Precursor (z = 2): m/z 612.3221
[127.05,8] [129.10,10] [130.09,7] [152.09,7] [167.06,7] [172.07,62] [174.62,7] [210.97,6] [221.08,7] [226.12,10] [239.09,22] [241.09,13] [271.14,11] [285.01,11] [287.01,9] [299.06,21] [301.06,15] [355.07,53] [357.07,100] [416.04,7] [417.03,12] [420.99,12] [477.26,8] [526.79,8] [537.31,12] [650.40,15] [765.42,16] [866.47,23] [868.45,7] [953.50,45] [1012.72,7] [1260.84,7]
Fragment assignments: 537.31 y4 | 650.40 y5 | 765.42 y6 | 866.47 y7 | 953.50 y8 | 477.26 y8++ | 526.79 y9++ | 172.07 b2 | 271.14 b3 | 129.10 y1-H2O | 130.09 y1-NH3
Best hit: GNVSTDLAYRK (0.99)
Chemical formula: C52H86N16O18 | Calculated monoisotopic mass: 1222.6306 Da | Protein: Cytochrome c oxidase, subunit IVB (BATR1942_05235, A0ABM5LVW6) | Protein positions: 8-18 | Residues whose order the peaks leave open: G1-N2, A8-K11

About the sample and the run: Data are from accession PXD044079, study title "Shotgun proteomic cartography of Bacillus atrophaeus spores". The sample was taken from Bacillus atrophaeus ATCC 9372. Recorded for this sample: strain: ATCC 9372; material: spores; extract: SDS-PAGE single band, trypsin digest. Digestion protease: trypsin. Instrument: Q Exactive HF.